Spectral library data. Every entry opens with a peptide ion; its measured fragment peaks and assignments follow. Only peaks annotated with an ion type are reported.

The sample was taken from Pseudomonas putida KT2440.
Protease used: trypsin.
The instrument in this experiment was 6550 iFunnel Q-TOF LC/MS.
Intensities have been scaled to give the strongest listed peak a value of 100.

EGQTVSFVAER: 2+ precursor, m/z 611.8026
72.08 7 imm. V
101.07 17 imm. Q
175.12 17 y1
186.09 12 GQ internal
201.12 5 TV internal
212.10 5 QT-18 internal
230.11 4 QT internal
287.14 8 a3
297.12 26 b3-18
304.17 16 y2
315.13 33 b3
375.20 27 y3
398.17 30 b4-18
416.18 16 b4
474.27 17 y4
497.23 22 b5-18
538.27 6 y10-18^2
602.80 9 prec-18^2
603.30 15 prec-17^2
621.34 20 y5
708.37 100 y6
731.33 5 b7-18
807.43 17 y7
830.40 8 b8-18
908.48 32 y8
Confidence: 0.99

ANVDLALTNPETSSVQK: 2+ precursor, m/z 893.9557
84.08 37 imm. K-17
158.09 21 a2
186.09 88 b2
275.17 25 y2
400.19 41 b4
461.27 26 y4
584.30 100 b6
697.39 32 b7
781.40 38 b8-17
875.44 83 y8
884.95 77 prec-18^2
1090.53 73 y10
1203.63 44 y11
1204.63 53 y11 iso1
1274.65 48 y12
Confidence: 0.99

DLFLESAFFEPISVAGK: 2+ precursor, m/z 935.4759
72.08 17 imm. V
86.10 58 imm. L/I
120.08 42 imm. F
129.10 19 y1-18
204.13 33 y2
229.12 34 b2
243.13 13 LE internal
275.17 27 y3
374.24 29 y4
376.19 100 b3
461.27 46 y5
489.27 25 b4
590.32 35 a5
618.31 52 b5
671.41 46 y7
758.38 32 b7-18
923.45 21 b8
947.52 49 y9
1094.59 67 y10
1165.62 22 y11
1252.66 44 y12
1381.71 33 y13
1494.79 13 y14
Confidence: 0.98